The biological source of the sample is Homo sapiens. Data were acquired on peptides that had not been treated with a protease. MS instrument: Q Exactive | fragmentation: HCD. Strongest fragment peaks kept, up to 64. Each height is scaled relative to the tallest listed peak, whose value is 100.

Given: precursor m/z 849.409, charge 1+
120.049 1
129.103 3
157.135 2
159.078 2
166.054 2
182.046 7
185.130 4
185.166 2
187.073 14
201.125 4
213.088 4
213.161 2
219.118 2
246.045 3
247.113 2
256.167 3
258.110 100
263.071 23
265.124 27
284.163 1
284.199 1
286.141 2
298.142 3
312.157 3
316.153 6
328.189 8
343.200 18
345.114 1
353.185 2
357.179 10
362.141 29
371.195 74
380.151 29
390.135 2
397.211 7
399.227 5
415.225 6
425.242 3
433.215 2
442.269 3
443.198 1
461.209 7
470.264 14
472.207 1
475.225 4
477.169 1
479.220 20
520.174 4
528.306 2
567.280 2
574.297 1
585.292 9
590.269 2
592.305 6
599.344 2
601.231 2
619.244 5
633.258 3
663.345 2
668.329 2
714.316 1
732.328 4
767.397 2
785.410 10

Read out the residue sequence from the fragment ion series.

The uncharged mass of the precursor at m/z 849.409 (1+) is 848.402 Da.

Starting from water plus a proton (19.018), the y series reads from the C-terminus:
y2 265.124: +246.106 = a gap, perhaps M(+15.99) + V
y3 380.151: +115.027 = D
y4 479.220: +99.069 = V
y5 592.305: +113.085 = L/I
y6 663.345: +71.040 = A
From the last y ion to the whole peptide (MH+): 186.06 = a gap, perhaps W, or A + D, or E + G

Here is the b series, read from the N-terminus and starting from a proton (1.007):
b(n) 187.073: +186.066 = a gap, perhaps W, or A + D, or E + G
b(n) 258.110: +71.037 = A
b(n) 371.195: +113.085 = L/I
b(n) 470.264: +99.069 = V
b(n) 585.292: +115.028 = D
b(n) 732.328: +147.036 = M(+15.99)
Taking water and the last b ion from MH+ leaves 99.07 = V

The steps fix [186.066]ALVDM(ox)V, where a mass stands for residues that they leave open. I and L are not distinguished.

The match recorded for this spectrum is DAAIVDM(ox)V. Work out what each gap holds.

186.066: DA, 186.064 by calculation
Peptide mass: 848.395 Da (calculated).

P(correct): 99%
What each peak is: 265.124 is y2 | 380.151 is y3 | 479.220 is y4 | 592.305 is y5 | 663.345 is y6 | 187.073 is b2 | 258.110 is b3 | 371.195 is b4 | 470.264 is b5 | 585.292 is b6 | 732.328 is b7 | 201.125 is y2-64 | 247.113 is y2-18 | 316.153 is y3-64 | 362.141 is y3-18 | 415.225 is y4-64 | 461.209 is y4-18 | 528.306 is y5-64 | 574.297 is y5-18 | 599.344 is y6-64 | 353.185 is b4-18 | 567.280 is b6-18 | 668.329 is b7-64 | 714.316 is b7-18 | 159.078 is a2 | 343.200 is a4 | 442.269 is a5 | 785.410 is prec-64 | 157.135 is AI-28 internal | 185.130 is AI internal | 185.166 is IV-28 internal | 213.161 is IV internal | 256.167 is AAI internal | 263.071 is DM(ox) internal | 284.199 is AIV internal | 328.189 is IVD internal | 399.227 is AIVD internal | 475.225 is IVDM(ox) internal